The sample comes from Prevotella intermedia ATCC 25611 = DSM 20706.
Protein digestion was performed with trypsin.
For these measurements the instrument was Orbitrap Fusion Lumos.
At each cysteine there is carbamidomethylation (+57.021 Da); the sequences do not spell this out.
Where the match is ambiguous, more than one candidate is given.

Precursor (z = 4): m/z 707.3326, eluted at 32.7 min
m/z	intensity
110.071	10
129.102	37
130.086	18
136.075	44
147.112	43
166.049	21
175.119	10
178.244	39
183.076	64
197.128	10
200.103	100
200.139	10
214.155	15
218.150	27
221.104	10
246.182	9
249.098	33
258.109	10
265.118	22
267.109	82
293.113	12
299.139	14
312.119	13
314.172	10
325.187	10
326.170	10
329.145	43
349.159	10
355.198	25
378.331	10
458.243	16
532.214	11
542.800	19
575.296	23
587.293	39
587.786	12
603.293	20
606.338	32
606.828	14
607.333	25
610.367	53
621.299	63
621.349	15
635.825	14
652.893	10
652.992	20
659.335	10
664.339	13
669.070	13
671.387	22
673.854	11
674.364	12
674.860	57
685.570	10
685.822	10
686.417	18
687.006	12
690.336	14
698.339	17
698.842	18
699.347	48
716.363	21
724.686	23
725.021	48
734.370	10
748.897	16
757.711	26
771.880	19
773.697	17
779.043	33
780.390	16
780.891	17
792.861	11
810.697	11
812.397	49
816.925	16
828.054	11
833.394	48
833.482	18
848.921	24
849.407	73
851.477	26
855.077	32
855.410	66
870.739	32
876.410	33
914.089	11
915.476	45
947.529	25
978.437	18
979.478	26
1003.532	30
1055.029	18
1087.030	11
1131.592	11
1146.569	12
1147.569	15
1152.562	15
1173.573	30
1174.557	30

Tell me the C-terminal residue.
Lysine, symbol K.

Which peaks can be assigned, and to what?
ion	m/z
y1	147.112
y2	218.150
y6	671.387
y8	915.476
y8++	458.243
y10++	575.296
y12++	659.335
y14++	716.363
y15++	780.390
y16++	848.921
y18+++	652.992
y20+++	724.686
y21+++	779.043
y22+++	833.394
y23+++	876.410
b2	200.103
b3	329.145
y1-H2O	129.102
y1-NH3	130.086
y2-H2O	200.139
y8-CH4SO	851.477
y15-NH3++	771.880
y16-CH4SO++	816.925
b2-NH3	183.076
b3-NH3	312.119
imm H	110.071
imm Y	136.075
y20+++ 13C	725.021
y15++ 13C	780.891

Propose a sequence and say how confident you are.
AQEYYNTM[Oxidation]LHQGGPAPHPM[Oxidation]PGWLAK
Probability: 0.99